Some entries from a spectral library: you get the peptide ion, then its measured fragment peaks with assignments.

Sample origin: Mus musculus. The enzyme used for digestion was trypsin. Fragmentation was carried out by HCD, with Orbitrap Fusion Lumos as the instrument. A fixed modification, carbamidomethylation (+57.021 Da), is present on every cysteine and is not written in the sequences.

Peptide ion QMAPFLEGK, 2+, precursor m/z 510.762
```
[101.071]=8 (a1)
[102.054]=6 (imm(E))
[120.080]=10 (imm(F))
[129.102]=19 (y1-H2O)
[130.086]=6 (y1-NH3)
[141.102]=6
[143.117]=36
[147.112]=16 (y1)
[159.091]=13
[167.081]=26
[171.112]=9
[173.055]=5
[173.548]=64
[175.118]=6
[184.108]=21
[186.123]=9 (y2-H2O)
[187.107]=5 (y2-NH3)
[187.144]=5
[204.134]=45 (y2)
[214.100]=18
[215.085]=9
[215.139]=6 (int. LE-CO)
[217.133]=12 (int. PF-CO)
[232.111]=17 (a2)
[242.095]=19 (b2-H2O)
[243.079]=16 (b2-NH3)
[243.133]=5 (int. LE)
[245.128]=14 (int. PF)
[260.106]=12 (b2)
[313.132]=24 (b3-H2O)
[314.117]=8 (b3-NH3)
[315.166]=16 (y3-H2O)
[331.143]=12 (b3)
[333.176]=23 (y3)
[345.694]=79 (y6++)
[358.212]=10 (int. PFL)
[381.213]=7 (y7++)
[415.739]=5
[419.224]=9
[446.260]=29 (y4)
[447.220]=11 (int. FLEG)
[487.254]=15 (int. PFLE)
[501.312]=7
[501.757]=95 (precursor-H2O++)
[529.259]=5
[532.308]=12
[557.253]=15 (b5-H2O)
[558.244]=7
[558.292]=8
[560.303]=18
[593.330]=28 (y5)
[642.344]=6
[659.371]=11
[664.377]=22
[670.338]=10 (b6-H2O)
[690.381]=100 (y6)
[761.418]=55 (y7)
[799.380]=15 (b7-H2O)
[804.470]=5
[805.458]=6
[830.469]=8
[850.439]=49
[874.414]=5 (b8)
[892.457]=7 (y8)
```
Chance of being right: 0.99

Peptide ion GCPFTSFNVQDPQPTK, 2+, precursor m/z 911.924
```
[147.113]=4 (y1)
[173.550]=28
[190.064]=5 (a2)
[199.107]=2 (int. PT)
[201.033]=9
[217.133]=25 (int. PF-CO)
[218.059]=17 (b2)
[224.102]=2
[226.118]=2 (int. PQ)
[245.128]=21 (int. PF)
[248.160]=3 (y2)
[315.112]=5 (b3)
[320.106]=4
[327.202]=4 (y3-H2O)
[328.165]=10 (int. PFT-H2O)
[345.213]=51 (y3)
[346.176]=19 (int. PFT)
[397.186]=2
[415.198]=5
[420.223]=2
[433.208]=3 (int. PFTS)
[434.185]=5 (a4)
[456.247]=2 (y4-NH3)
[462.180]=6 (b4)
[535.232]=2 (a5)
[545.216]=3 (b5-H2O)
[549.265]=2
[562.264]=5
[563.228]=9 (b5)
[570.324]=100 (y5)
[580.277]=3 (int. PFTSF)
[632.249]=3 (b6-H2O)
[650.259]=3 (b6)
[677.294]=4
[681.338]=2 (y12++)
[685.351]=18 (y6)
[694.317]=5 (int. PFTSFN)
[785.387]=2
[785.885]=2
[793.386]=9
[794.392]=16 (y14-H2O++)
[794.893]=19 (y14-H2O++ M+1)
[796.382]=6 (y7-NH3)
[803.398]=49 (y14++)
[813.409]=24 (y7)
[921.451]=2
[993.418]=2 (b9-NH3)
[1010.443]=3 (b9)
[1018.461]=6
[1026.521]=32 (y9)
[1036.473]=23
[1173.588]=28 (y10)
[1243.595]=3 (y11-NH3)
[1244.571]=3
[1253.522]=4 (b11)
[1260.620]=49 (y11)
[1262.591]=4
[1343.658]=3 (y12-H2O)
[1361.478]=2
[1361.667]=52 (y12)
[1508.734]=9 (y13)
[1587.786]=2 (y14-H2O)
[1588.771]=2 (y14-NH3)
[1605.788]=29 (y14)
```
Chance of being right: 0.99

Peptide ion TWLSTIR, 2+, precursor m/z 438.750
```
[110.071]=7
[120.081]=13
[129.066]=6
[129.102]=9
[130.086]=3
[131.081]=5
[132.081]=6
[141.102]=2
[147.113]=4
[149.863]=2
[149.871]=3
[149.879]=4
[149.887]=5
[149.895]=10
[149.903]=17
[149.913]=21
[149.921]=11
[149.930]=6
[149.937]=4
[149.945]=4
[149.953]=3
[149.961]=2
[149.969]=2
[158.092]=3 (y1-NH3)
[159.076]=3
[159.092]=3 (imm(W))
[173.546]=15
[173.555]=3
[175.119]=24 (y1)
[185.155]=3
[185.165]=77
[187.086]=6
[187.144]=3
[213.160]=31
[233.165]=6
[251.149]=2
[260.139]=21 (a2)
[261.159]=3
[269.107]=3
[271.176]=2 (y2-NH3)
[272.176]=4
[288.118]=2
[288.134]=10 (b2)
[288.202]=3 (y2)
[290.146]=51
[290.164]=3
[382.190]=2
[388.146]=4
[391.237]=2
[405.172]=8
[476.282]=13 (y4)
[495.275]=2
[528.296]=6
[535.214]=3
[552.241]=42
[571.359]=3 (y5-H2O)
[577.330]=4
[589.366]=37 (y5)
[641.381]=3
[648.297]=3
[665.325]=100
[713.052]=2
[764.393]=16
[789.442]=2
```
Chance of being right: 0.98